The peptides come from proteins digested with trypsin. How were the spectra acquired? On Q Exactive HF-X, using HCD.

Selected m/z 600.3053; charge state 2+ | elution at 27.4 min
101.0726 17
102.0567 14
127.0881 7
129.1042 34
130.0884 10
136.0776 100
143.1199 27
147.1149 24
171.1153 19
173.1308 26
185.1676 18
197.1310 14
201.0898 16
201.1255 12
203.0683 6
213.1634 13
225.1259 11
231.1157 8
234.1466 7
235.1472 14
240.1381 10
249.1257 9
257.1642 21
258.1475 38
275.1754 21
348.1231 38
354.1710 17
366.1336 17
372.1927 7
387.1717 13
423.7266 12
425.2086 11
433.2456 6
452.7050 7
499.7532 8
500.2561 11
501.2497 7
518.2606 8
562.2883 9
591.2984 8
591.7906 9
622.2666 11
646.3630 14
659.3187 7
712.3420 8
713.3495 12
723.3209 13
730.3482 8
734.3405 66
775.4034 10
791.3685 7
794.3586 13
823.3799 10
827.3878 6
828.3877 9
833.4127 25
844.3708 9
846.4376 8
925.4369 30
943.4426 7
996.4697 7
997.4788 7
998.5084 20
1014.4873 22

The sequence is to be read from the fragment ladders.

The neutral mass of the precursor (m/z 600.3053, 2+) is 1198.596 Da.

The y ladder begins at 19.018 (water plus a proton) and is read from the C-terminus:
y1 147.1149: +128.0971 = K
y2 275.1754: +128.0605 = Q
y4 518.2606: +243.0852 = perhaps D + Q, or E + N, or G + W (order unknown)
y5 646.3630: +128.1024 = K
y6 775.4034: +129.0404 = E
y7 846.4376: +71.0342 = A
Going from the last y ion to the whole peptide (MH+): 353.17 = a gap, not read here

The b-ion series, read from the N-terminus, with a start of 1.007 (one proton):
b(n) 225.1259: +224.1186 = a gap, not read here
b(n) 354.1710: +129.0451 = E
b(n) 425.2086: +71.0376 = A
b(n) 925.4369: +500.2283 = a gap, not read here
Gap between the last b ion and the whole peptide (MH+, less water): 256.16 = perhaps K + Q (order unknown)

Together the steps give <224.1186>EAEK<243.0852>QK, with each open stretch written as its mass.

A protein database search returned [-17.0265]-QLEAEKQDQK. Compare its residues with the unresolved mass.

224.1186 = [-17.0265]-QL (calculated 224.116)
243.0852 = QD (calculated 243.086)
The whole peptide comes to 1198.583 Da, against 1198.596 measured.

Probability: 99%
Peak labels: 258.1475 y2-17; 129.1042 y1-18; 925.4369 b8; 147.1149 y1; 275.1754 y2; 257.1642 y2-18; 354.1710 b3; 101.0726 Imm-Q; 197.1310 a2; 646.3630 y5; 102.0567 Imm-E; 423.7266 y7^2; 225.1259 b2; 500.2561 y4-18; 425.2086 b4; 775.4034 y6; 130.0884 y1-17; 591.7906 parent-17^2; 518.2606 y4; 846.4376 y7; 591.2984 parent-18^2; 372.1927 y3-18